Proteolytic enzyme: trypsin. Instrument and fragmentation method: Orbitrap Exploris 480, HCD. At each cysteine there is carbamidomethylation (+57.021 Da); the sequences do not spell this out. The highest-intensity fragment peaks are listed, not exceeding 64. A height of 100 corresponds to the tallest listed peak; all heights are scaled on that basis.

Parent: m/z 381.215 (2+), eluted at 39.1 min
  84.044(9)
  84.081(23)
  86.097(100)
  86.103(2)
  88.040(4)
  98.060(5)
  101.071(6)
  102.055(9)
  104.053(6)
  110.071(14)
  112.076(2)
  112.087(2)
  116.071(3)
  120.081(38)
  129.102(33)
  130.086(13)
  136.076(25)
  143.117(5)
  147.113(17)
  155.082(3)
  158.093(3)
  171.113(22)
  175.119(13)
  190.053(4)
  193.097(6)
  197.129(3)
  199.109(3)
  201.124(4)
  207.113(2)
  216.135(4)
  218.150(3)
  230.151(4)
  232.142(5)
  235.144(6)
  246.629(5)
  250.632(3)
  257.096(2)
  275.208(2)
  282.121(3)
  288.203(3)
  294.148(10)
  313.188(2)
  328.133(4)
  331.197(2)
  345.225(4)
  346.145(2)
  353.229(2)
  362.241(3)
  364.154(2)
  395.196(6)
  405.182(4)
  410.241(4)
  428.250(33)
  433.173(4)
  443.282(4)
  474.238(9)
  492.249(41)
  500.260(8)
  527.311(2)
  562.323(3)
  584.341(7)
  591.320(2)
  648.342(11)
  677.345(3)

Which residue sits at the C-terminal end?
K = lysine.

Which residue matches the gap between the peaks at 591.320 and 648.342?
A residue mass of 57.021, that of glycine (G), matches the observed gap of 57.022.

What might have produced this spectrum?
IGVPTM[+15.9949]K (0.99)

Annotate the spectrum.
  84.081 K-17 immonium
  86.097 L/I immonium
  104.053 M immonium
  129.102 y1-18
  130.086 y1-17
  143.117 a2
  147.113 y1
  171.113 b2
  197.129 int. VP
  199.109 int. PT
  230.151 y2-64
  246.629 y4^2+
  294.148 y2
  328.133 int. PTM[+15.9949]-18
  331.197 y3-64
  346.145 int. PTM[+15.9949]
  395.196 y3
  428.250 y4-64
  474.238 y4-18
  492.249 y4
  584.341 y6-64
  591.320 y5
  648.342 y6